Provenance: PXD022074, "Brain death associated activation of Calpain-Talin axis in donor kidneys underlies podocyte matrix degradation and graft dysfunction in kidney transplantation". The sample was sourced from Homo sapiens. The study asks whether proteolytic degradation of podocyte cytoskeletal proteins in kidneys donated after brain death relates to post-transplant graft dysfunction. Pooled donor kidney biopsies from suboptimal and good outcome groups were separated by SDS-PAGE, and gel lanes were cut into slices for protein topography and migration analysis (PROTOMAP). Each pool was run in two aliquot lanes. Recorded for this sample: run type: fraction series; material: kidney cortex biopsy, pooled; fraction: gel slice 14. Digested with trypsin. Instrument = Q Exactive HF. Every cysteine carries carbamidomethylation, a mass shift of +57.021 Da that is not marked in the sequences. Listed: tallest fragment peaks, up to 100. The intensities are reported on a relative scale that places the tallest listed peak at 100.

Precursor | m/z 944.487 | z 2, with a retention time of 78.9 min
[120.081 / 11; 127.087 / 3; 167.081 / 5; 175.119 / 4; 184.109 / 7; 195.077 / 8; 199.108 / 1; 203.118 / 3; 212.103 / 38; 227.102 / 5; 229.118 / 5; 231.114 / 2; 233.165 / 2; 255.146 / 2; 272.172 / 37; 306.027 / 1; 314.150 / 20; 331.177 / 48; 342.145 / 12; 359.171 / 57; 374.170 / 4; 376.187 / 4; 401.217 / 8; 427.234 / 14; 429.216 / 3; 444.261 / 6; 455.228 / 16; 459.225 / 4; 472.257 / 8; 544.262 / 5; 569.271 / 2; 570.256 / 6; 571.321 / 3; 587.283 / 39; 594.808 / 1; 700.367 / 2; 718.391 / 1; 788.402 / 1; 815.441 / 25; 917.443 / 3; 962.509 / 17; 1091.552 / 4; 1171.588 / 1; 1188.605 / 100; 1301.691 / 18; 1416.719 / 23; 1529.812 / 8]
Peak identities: 175.119: y1 +R, 272.172: y2 +P, 401.217: y3 +E, 571.321: y5 +GL, 718.391: y6 +F, 815.441: y7 +P, 962.509: y8 +F, 1091.552: y9 +E, 1188.605: y10 +P, 594.808: y10^2, 1301.691: y11 +L, 1416.719: y12 +D, 1529.812: y13 +I, 212.103: b2 +(+26)-QG, 359.171: b3 +F, 472.257: b4 +I, 587.283: b5 +D, 700.367: b6 +L, 255.146: y2-NH3, 1171.588: y10-NH3, 195.077: b2-NH3, 342.145: b3-NH3, 455.228: b4-NH3, 569.271: b5-H2O, 570.256: b5-NH3, 127.087: a1, 184.109: a2, 331.177: a3, 444.261: a4, 199.108: int(PE-CO), 227.102: int(PE), 229.118: int(ID), 374.170: int(PEF), 376.187: int(FID), 120.081: imm. F
Candidate peptides:
  (+26)-QGFIDLPEFPFGLEPR | good, 85%
  another sequence or form | speculative, 15%
Mods: an acetaldehyde adduct on the N-terminus; Calculated mass: 1886.9567 Da; Intensity explained: 89%; Backbone bonds with an ion: 13 of 15; Source protein: Betaine--homocysteine S-methyltransferase 1 (BHMT, Q93088); Position in protein: 259-274; Order taken from the database: Q1-G2, G12-L13